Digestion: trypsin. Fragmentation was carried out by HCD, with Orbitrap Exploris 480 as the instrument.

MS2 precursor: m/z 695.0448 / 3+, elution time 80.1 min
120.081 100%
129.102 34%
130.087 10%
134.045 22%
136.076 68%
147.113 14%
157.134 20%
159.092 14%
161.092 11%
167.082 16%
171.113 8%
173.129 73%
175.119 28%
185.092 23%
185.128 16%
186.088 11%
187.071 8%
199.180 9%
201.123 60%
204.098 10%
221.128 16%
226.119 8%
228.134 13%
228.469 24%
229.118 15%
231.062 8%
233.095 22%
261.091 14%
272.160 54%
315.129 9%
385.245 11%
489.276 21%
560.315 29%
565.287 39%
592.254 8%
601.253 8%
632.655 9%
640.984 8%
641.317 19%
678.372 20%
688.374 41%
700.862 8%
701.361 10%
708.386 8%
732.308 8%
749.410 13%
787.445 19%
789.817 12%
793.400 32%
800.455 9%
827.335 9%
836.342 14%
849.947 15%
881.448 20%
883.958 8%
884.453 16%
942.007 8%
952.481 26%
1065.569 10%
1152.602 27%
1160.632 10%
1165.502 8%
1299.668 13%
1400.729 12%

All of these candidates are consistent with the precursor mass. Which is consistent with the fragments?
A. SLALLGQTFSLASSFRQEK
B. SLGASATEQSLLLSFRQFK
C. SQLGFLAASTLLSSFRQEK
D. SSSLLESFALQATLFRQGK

Answer: A
Matching the b and y ions to the spectrum gives 15 for A, 3 for B, 3 for C and 1 for D.

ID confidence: secure
Fragment assignments:
imm. F	120.081
y1-H2O	129.102
y1-NH3	130.087
y1	147.113
LA-CO internal	157.134
LG internal	171.113
a2	173.129
LA internal	185.128
GQ internal	186.088
b2	201.123
b3	272.160
b4	385.245
y4	560.315
y12++	700.862
y12++ iso1	701.361
y14++	793.400
y15++	849.947
y7	881.448
y17++	942.007
y8	952.481
y9	1065.569
y10	1152.602
y11	1299.668
y12	1400.729